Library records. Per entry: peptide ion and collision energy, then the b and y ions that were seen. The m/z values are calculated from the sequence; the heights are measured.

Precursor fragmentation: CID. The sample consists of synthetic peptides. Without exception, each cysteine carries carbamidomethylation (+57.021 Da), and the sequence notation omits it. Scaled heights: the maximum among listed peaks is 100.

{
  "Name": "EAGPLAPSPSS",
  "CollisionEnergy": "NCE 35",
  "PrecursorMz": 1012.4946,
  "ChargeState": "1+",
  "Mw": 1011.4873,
  "peak_mz": [290.135, 377.167, 468.245, 474.219, 539.282, 545.257, 636.335, 658.341, 723.367, 755.393, 812.415, 820.420, 883.452, 907.452],
  "int": [9, 5, 2, 100, 40, 35, 5, 1, 33, 34, 57, 5, 4, 44],
  "ion": ["y3", "y4", "b5", "y5", "b6", "y6", "b7", "y7", "b8", "y8", "y9", "b9", "y10", "b10"]
}

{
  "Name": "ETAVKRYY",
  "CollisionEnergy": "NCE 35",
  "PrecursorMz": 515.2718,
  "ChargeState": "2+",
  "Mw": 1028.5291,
  "peak_mz": [182.081, 231.098, 265.153, 302.135, 315.174, 343.203, 345.145, 364.708, 400.227, 401.203, 424.735, 450.751, 501.246, 629.341, 685.399, 728.409, 799.446, 848.462, 900.494],
  "int": [19, 7, 2, 12, 5, 3, 17, 15, 67, 36, 62, 100, 37, 88, 8, 29, 29, 15, 1],
  "ion": ["y1", "b2", "b5^2", "b3", "y4^2", "b6^2", "y2", "y5^2", "y6^2", "b4", "b7^2", "y7^2", "y3", "y4", "b6", "y5", "y6", "b7", "y7"]
}

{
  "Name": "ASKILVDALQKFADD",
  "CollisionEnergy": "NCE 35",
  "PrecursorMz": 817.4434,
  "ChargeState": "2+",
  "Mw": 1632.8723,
  "peak_mz": [249.072, 287.171, 364.221, 400.255, 418.711, 454.230, 456.282, 467.177, 513.340, 520.311, 561.277, 584.358, 595.272, 612.408, 617.819, 657.893, 674.361, 693.411, 723.331, 727.435, 738.409, 750.925, 781.925, 798.472, 836.415, 907.452, 911.556, 1022.479, 1039.615, 1121.547, 1167.710, 1234.631, 1314.778, 1347.715, 1385.815],
  "int": [1, 2, 2, 9, 2, 4, 2, 4, 9, 2, 2, 7, 19, 20, 2, 24, 2, 37, 16, 20, 14, 100, 15, 29, 8, 18, 14, 29, 21, 15, 14, 10, 2, 5, 3],
  "ion": ["y2", "b3", "b7^2", "b4", "y7^2", "y8^2", "b9^2", "y4", "b5", "b10^2", "y10^2", "b11^2", "y5", "b6", "y11^2", "b12^2", "y12^2", "b13^2", "y6", "b7", "y13^2", "b14^2", "y14^2", "b8", "y7", "y8", "b9", "y9", "b10", "y10", "b11", "y11", "b12", "y12", "b13"]
}

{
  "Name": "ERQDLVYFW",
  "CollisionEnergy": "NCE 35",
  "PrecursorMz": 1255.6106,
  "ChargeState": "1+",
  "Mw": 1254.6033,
  "peak_mz": [414.210, 529.237, 614.297, 642.321, 741.389, 842.408, 904.452, 1051.521, 1126.568],
  "int": [3, 56, 3, 13, 12, 2, 23, 54, 100],
  "ion": ["b3", "b4", "y4", "b5", "b6", "y6", "b7", "b8", "y8"]
}

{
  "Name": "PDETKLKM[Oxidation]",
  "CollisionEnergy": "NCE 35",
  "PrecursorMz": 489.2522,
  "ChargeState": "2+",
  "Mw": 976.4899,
  "peak_mz": [166.053, 213.087, 294.148, 318.691, 342.130, 342.682, 383.212, 407.232, 440.726, 443.177, 535.327, 571.272, 636.375, 684.356, 765.417, 812.451, 880.444],
  "int": [48, 55, 25, 5, 38, 10, 30, 100, 43, 20, 22, 25, 55, 32, 62, 62, 32],
  "ion": ["y1", "b2", "y2", "y5^2", "b3", "b6^2", "y6^2", "y3", "y7^2", "b4", "y4", "b5", "y5", "b6", "y6", "b7", "y7"]
}

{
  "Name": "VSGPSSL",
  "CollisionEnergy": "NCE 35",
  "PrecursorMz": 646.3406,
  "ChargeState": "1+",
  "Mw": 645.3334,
  "peak_mz": [341.182, 403.219, 428.214, 460.240, 515.246, 547.272],
  "int": [2, 36, 9, 100, 23, 16],
  "ion": ["b4", "y4", "b5", "y5", "b6", "y6"]
}

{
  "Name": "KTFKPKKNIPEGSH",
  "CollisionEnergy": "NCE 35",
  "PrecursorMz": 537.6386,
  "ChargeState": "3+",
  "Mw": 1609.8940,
  "peak_mz": [156.077, 230.150, 243.109, 263.616, 300.130, 365.734, 377.218, 429.173, 429.782, 441.227, 486.803, 505.313, 526.226, 543.345, 553.801, 591.872, 602.366, 617.849, 639.310, 656.393, 684.904, 691.383, 728.420, 730.461, 741.907, 753.353, 881.448, 1085.683, 1106.595],
  "int": [3, 1, 1, 3, 6, 2, 1, 2, 8, 8, 5, 12, 100, 5, 11, 1, 1, 8, 5, 9, 1, 17, 16, 7, 56, 11, 3, 1, 5],
  "ion": ["y1", "b2", "y2", "y5^2", "y3", "b6^2", "b3", "y4", "b7^2", "y8^2", "b8^2", "b4", "y5", "b9^2", "y10^2", "b10^2", "b5", "y11^2", "y6", "b11^2", "b12^2", "y12^2", "b13^2", "b6", "y13^2", "y7", "y8", "b9", "y10"]
}